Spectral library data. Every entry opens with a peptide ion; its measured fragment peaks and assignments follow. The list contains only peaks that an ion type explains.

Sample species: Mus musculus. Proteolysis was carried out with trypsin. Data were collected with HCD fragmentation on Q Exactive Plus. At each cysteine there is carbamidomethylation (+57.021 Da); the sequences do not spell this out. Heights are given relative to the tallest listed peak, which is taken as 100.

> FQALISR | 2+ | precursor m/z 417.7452
mz:84.045 int:3.8 imm Q-NH3, mz:86.097 int:27.9 imm L/I, mz:120.081 int:100.0 imm F, mz:158.093 int:4.0 y1-NH3, mz:175.119 int:20.2 y1
mz:185.128 int:2.7 int AL, mz:245.125 int:5.5 y2-NH3, mz:259.107 int:7.9 b2-NH3, mz:262.151 int:6.2 y2, mz:276.134 int:17.9 b2
mz:335.206 int:1.6 y6-H2O++, mz:347.171 int:3.9 b3, mz:358.207 int:2.9 y3-NH3, mz:375.235 int:8.4 y3, mz:488.319 int:14.2 y4
mz:559.356 int:60.5 y5, mz:670.387 int:11.3 y6-NH3, mz:687.414 int:6.4 y6
Assignment confidence: 0.99